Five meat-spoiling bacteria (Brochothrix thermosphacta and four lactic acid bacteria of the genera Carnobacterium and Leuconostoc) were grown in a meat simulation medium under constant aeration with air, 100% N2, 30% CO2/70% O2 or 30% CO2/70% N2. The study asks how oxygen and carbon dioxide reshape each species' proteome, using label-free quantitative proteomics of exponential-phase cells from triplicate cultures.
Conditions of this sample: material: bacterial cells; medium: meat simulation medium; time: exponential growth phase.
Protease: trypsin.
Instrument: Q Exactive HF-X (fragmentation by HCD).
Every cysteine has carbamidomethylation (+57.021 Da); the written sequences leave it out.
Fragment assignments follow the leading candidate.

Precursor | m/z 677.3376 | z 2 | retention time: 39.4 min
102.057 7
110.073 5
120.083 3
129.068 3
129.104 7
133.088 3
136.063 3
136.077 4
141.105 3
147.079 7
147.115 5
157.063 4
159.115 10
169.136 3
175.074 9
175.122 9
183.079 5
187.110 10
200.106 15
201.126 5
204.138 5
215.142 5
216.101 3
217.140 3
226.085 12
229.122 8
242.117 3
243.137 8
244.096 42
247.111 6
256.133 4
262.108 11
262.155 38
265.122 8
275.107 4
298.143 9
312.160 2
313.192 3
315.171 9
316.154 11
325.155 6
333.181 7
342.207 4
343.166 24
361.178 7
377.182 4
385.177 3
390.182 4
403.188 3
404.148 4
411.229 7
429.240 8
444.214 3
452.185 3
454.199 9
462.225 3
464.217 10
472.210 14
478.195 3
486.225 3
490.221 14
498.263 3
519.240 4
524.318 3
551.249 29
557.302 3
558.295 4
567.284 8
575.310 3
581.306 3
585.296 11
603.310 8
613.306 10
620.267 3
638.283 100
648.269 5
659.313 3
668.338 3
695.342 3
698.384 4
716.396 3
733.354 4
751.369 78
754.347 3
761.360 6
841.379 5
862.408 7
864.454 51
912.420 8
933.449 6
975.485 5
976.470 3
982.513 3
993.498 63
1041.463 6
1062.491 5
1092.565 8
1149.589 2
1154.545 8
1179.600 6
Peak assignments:
ion	m/z
y1	175.122
y2	262.155
y3	377.182
y4	464.217
y5	551.249
y6	638.283
y7	751.369
y8	864.454
y9	993.498
y10	1092.565
y11	1179.600
b2	175.074
b3	262.108
b4	361.178
b5	490.221
b6	603.310
b7	716.396
y6-H2O	620.267
y7-H2O	733.354
y9-H2O	975.485
y9-NH3	976.470
b2-H2O	157.063
b3-H2O	244.096
b4-H2O	343.166
b5-H2O	472.210
b6-H2O	585.296
b7-H2O	698.384
a2	147.079
a4	333.181
a5	462.225
a6	575.310
p-H2O^2	668.338
internal SV-CO	159.115
internal SV	187.110
internal LS	201.126
internal EL-CO	215.142
internal VE	229.122
internal EL	243.137
internal SVE-H2O	298.143
internal SVE	316.154
internal VEL	342.207
internal SSVE	403.188
internal SVEL	429.240
immonium E	102.057
Sequences that fit: {"SSSVELLSSSDSR": "99%"}
Modified residues: none
Molecular formula: C53H92N16O25
Calculated mass: 1352.6420 Da
Error: +13.8 ppm
Share of listed intensity explained: 71%
Bonds covered: 11 of 12
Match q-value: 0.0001
Source protein: Cell shape-determining protein MreC (mreC, A0A1D2KDT8)
Precursor neutral mass: 1352.661 Da
Residues the ladder does not order: none